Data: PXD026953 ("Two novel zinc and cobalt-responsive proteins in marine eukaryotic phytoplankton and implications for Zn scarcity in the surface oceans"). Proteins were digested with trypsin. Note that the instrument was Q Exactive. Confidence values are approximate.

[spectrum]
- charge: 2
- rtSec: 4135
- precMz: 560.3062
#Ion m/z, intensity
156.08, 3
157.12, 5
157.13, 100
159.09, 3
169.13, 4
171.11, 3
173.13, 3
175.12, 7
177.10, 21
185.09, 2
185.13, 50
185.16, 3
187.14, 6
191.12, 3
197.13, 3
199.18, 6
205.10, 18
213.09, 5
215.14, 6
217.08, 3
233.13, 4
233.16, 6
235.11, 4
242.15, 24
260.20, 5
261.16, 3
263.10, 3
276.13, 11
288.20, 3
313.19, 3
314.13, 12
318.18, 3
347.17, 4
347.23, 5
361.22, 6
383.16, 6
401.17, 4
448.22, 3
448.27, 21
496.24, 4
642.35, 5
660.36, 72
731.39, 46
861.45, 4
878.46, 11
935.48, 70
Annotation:
| m/z | ion |
|---|---|
| 260.20 | y2 |
| 347.23 | y3 |
| 448.27 | y4 |
| 660.36 | y6 |
| 731.39 | y7 |
| 878.46 | y8 |
| 935.48 | y9 |
| 185.13 | b2 |
| 242.15 | b3 |
| 642.35 | y6-H2O |
| 157.13 | a2 |
| 171.11 | internal-LG |
| 177.10 | internal-GF-CO |
| 185.09 | internal-PD-CO |
| 205.10 | internal-GF |
| 213.09 | internal-PD |
| 276.13 | internal-GFA |
| 314.13 | internal-PDT |
| 318.18 | internal-LGF |
| 401.17 | internal-PDTS |
Proposed peptides:
1. ALGFAPDTSIK | 99%
Modified residues: none; Monoisotopic mass: 1118.5972 Da; Precursor error: +0.6 ppm; Explained intensity: 82%; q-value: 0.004; Protein match: Uncharacterized protein (THAPSDRAFT_1833, B8BS26); Specificity: one end was not made by the enzyme; Order not shown by the fragments: A1-L2, P6-D7, I10-K11